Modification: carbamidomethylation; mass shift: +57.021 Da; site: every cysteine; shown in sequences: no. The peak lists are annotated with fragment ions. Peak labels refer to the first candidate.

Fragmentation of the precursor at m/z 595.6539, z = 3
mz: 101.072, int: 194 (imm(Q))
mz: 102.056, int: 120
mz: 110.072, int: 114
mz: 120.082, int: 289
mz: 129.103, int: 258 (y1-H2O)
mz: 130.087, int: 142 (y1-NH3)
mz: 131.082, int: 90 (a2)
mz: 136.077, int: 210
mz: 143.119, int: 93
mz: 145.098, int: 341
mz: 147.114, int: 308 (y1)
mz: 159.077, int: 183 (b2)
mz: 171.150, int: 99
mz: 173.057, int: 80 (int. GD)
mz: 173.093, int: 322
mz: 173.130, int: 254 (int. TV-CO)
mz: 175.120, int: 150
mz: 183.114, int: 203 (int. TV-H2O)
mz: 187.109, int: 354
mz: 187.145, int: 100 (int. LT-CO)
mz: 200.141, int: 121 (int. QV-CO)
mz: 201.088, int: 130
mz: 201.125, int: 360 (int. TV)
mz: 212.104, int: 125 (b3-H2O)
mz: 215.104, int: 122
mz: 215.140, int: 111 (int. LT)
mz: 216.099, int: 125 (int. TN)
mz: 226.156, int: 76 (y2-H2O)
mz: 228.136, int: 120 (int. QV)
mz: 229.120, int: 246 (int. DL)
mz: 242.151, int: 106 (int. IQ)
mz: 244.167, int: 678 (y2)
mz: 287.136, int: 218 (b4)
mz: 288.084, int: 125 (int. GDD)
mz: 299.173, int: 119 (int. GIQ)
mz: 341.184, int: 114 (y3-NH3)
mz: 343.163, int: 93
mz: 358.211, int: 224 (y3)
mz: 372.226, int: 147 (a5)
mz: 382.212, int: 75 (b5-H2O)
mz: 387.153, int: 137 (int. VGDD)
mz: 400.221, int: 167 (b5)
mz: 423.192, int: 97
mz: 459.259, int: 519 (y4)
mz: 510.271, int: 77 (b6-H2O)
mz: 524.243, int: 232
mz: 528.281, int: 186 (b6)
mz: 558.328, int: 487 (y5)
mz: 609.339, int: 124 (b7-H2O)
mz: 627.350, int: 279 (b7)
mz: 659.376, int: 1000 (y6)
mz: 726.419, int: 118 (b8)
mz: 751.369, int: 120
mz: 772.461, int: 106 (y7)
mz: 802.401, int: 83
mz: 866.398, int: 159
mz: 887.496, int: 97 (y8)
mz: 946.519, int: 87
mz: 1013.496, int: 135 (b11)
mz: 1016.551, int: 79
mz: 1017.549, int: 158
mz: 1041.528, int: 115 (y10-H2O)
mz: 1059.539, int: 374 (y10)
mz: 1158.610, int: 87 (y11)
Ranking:
  ASAGIQVVGDDLTVTNPK | 99%
Monoisotopic mass: 1783.9316 Da | Error: +4.6 ppm | Intensity explained: 72% | Protein: Alpha-enolase (ENO1, P06733) | Location: 309-326 | Species: Homo sapiens | Order not shown by the fragments: A1-S2, A3-G4, G9-D10

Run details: In terms of species, the sample is from Homo sapiens. Fragmentation was carried out by HCD.